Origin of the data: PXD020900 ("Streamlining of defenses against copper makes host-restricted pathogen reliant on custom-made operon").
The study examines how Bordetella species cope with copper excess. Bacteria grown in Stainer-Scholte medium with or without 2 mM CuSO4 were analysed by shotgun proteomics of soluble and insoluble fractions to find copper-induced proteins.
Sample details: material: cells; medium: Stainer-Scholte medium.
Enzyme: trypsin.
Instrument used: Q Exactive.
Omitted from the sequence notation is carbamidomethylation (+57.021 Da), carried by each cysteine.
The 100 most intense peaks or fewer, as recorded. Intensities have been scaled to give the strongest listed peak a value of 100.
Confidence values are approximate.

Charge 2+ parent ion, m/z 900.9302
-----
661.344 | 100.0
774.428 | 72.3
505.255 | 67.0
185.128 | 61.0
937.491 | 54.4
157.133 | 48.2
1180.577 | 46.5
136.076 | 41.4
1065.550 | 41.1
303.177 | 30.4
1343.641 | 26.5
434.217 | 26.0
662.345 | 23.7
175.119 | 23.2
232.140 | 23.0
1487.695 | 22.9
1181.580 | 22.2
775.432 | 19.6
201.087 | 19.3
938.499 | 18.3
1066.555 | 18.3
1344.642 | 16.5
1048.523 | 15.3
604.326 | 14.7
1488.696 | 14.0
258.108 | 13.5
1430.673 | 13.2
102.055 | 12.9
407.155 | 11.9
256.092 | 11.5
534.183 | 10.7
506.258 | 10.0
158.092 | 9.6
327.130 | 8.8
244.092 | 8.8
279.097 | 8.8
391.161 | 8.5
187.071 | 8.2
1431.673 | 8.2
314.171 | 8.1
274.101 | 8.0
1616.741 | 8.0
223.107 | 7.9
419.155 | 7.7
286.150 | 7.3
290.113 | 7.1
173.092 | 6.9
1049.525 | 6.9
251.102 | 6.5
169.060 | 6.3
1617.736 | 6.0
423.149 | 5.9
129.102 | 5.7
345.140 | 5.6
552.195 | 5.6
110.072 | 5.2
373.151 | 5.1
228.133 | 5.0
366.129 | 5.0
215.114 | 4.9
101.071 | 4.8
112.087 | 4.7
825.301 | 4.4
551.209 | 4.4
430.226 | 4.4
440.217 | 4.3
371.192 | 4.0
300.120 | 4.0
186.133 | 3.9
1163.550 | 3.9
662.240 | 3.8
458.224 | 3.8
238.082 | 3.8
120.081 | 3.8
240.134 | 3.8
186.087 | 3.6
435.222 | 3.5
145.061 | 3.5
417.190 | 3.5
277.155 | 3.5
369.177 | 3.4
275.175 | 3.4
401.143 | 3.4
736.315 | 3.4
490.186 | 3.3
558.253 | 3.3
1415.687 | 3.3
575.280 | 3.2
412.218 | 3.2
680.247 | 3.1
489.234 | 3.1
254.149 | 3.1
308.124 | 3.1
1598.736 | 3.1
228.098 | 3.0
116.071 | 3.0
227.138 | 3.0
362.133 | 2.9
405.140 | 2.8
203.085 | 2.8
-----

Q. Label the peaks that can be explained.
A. immonium Q = 101.071, immonium E = 102.055, immonium R-NH3 = 112.087, immonium Y = 136.076, int. GS = 145.061, a2 = 157.133, y1-NH3 = 158.092, int. EG-H2O = 169.060, int. AE-CO = 173.092, y1 = 175.119, b2 = 185.128, b2 isotope = 186.133, int. EG = 187.071, int. AE = 201.087, int. AM = 203.085, y2-NH3 = 215.114, int. SY-CO = 223.107, int. GVA = 228.133, y2 = 232.140, int. DQ = 244.092, int. SY = 251.102, int. EGS-H2O = 256.092, int. AEG = 258.108, int. EGS = 274.101, int. YL = 277.155, int. YD = 279.097, y3-NH3 = 286.150, int. GSY-H2O = 290.113, y3 = 303.177, int. GSY = 308.124, b3 = 314.171, int. AEGS = 345.140, int. SYD = 366.129, b4 = 371.192, int. YDQ = 407.155, y4-NH3 = 417.190, int. GSYD = 423.149, a5 = 430.226, y4 = 434.217, y4 isotope = 435.222, b5-H2O = 440.217, b5 = 458.224, y5 = 505.255, y5 isotope = 506.258, y6 = 604.326, y7 = 661.344, y7 isotope = 662.345, b7 = 736.315, y8 = 774.428, y8 isotope = 775.432, y9 = 937.491, y9 isotope = 938.499, y10-NH3 = 1048.523, y10-NH3 isotope = 1049.525, y10 = 1065.550, y10 isotope = 1066.555, y11-NH3 = 1163.550, y11 = 1180.577, y11 isotope = 1181.580, y12 = 1343.641, y12 isotope = 1344.642, y13 = 1430.673, y13 isotope = 1431.673, y14 = 1487.695, y14 isotope = 1488.696, y15-H2O = 1598.736, y15 = 1616.741, y15 isotope = 1617.736

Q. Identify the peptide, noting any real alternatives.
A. LAEGSYDQYLGVAMAGR
Confidence: high, 99%